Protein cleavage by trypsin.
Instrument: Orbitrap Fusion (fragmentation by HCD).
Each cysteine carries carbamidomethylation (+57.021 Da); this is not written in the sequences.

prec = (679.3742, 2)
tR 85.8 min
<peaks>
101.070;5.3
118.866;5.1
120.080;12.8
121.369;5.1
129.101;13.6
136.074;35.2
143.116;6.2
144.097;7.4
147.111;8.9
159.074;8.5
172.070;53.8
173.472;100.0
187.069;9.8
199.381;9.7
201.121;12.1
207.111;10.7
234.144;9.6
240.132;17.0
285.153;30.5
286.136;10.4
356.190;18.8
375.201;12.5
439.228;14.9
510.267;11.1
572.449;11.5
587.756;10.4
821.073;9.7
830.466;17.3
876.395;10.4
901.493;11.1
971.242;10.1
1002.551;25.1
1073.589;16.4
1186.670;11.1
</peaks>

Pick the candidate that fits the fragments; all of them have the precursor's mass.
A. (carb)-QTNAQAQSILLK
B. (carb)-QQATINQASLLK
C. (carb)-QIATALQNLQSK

Final answer: C, (carb)-QIATALQNLQSK.

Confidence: strong
Fragment ions: {"147.111": "y1 +K", "234.144": "y2 +S", "830.466": "y7", "1002.551": "y9 +TA", "1073.589": "y10 +A", "1186.670": "y11 +I", "172.070": "b1 +(carb)-Q", "285.153": "b2 +I", "356.190": "b3 +A", "129.101": "y1-H2O", "439.228": "b4-H2O", "510.267": "b5-H2O", "101.070": "Imm-Q"}